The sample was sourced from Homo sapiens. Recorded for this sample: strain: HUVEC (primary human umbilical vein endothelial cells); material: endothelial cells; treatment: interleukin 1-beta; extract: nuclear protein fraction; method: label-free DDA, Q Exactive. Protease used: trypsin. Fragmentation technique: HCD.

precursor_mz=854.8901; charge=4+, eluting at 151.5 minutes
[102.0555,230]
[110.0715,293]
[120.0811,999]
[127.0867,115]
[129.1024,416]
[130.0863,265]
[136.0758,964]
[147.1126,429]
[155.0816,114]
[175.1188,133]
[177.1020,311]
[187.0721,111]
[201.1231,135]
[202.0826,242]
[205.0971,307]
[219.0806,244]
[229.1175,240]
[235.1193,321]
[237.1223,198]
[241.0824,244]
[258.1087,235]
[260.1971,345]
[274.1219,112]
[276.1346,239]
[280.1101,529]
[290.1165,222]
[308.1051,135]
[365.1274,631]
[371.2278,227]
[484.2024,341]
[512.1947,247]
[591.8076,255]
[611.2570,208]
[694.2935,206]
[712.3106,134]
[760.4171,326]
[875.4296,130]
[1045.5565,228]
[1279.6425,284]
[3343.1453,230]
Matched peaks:
imm. E: 102.0555
imm. H: 110.0715
imm. F: 120.0811
y1-H2O: 129.1024
y1-NH3: 130.0863
imm. Y: 136.0758
y1: 147.1126
FG-CO internal: 177.1020
AD internal: 187.0721
VT internal: 201.1231
SN internal: 202.0826
FG internal: 205.0971
AM(ox) internal: 219.0806
VE internal: 229.1175
PH internal: 235.1193
ADA internal: 258.1087
y2: 260.1971
a2: 280.1101
AAM(ox) internal: 290.1165
b2: 308.1051
b3: 365.1274
y3-H2O: 371.2278
a4: 484.2024
b4: 512.1947
y11 2+: 591.8076
b5: 611.2570
b6-H2O: 694.2935
b6: 712.3106
y7: 760.4171
y10: 1045.5565
Suggested sequence: C(cam)FGFVTYSNVEEADAAM(ox)AASPHAVDGNTVELK (90%)
Molecular formula: C147H222N38O52S2
Matched intensity: 84%
Bond coverage: 10 of 31
From protein: Heterogeneous nuclear ribonucleoprotein A0 (HNRNPA0, Q13151)
Residues: 49-80
Neutral mass: 3415.531 Da
Residues the ladder does not order: C1-F2, Y7-P21, A23-D25, G26-E30